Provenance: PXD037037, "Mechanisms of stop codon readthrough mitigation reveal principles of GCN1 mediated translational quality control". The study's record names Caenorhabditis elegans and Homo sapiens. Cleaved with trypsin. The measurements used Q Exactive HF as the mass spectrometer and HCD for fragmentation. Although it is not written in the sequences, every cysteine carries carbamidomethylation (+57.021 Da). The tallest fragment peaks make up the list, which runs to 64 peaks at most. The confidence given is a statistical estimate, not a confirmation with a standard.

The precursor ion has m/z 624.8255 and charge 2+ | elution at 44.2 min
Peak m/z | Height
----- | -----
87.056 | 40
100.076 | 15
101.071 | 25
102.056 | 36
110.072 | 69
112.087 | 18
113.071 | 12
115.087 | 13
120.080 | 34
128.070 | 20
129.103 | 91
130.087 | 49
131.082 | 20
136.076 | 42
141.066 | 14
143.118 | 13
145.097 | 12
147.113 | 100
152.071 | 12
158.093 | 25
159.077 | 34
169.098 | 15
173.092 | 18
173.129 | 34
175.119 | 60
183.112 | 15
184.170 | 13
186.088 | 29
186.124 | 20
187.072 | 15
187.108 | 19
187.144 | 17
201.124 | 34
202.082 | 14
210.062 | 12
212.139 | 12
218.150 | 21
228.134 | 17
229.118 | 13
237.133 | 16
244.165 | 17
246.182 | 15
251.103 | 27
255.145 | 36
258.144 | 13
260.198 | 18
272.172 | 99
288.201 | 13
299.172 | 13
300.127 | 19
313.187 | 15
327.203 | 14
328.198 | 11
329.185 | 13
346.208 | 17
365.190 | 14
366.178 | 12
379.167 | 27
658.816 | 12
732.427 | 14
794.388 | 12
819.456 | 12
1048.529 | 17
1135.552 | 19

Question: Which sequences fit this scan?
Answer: ISNDSSLSVQAK
Chance of being right: 99%
Also possible: nothing close

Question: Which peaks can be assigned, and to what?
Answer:
| m/z | ion |
|---|---|
| 147.113 | y1 |
| 129.103 | y1-H2O |
| 130.087 | y1-NH3 |
| 87.056 | imm. N |
| 173.129 | a2 |
| 201.124 | b2 |
| 101.071 | imm. Q |
| 218.150 | y2 |
| 1135.552 | y11 |
| 346.208 | y3 |
| 1048.529 | y10 |
| 183.112 | b2-H2O |
| 732.427 | y7 |
| 299.172 | internal VQA |
| 329.185 | y3-NH3 |
| 819.456 | y8 |
| 328.198 | y3-H2O |

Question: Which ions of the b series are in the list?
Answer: b2.

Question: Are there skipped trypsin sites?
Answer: None present.

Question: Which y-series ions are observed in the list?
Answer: y1, y2, y3, y7, y8, y10 and y11.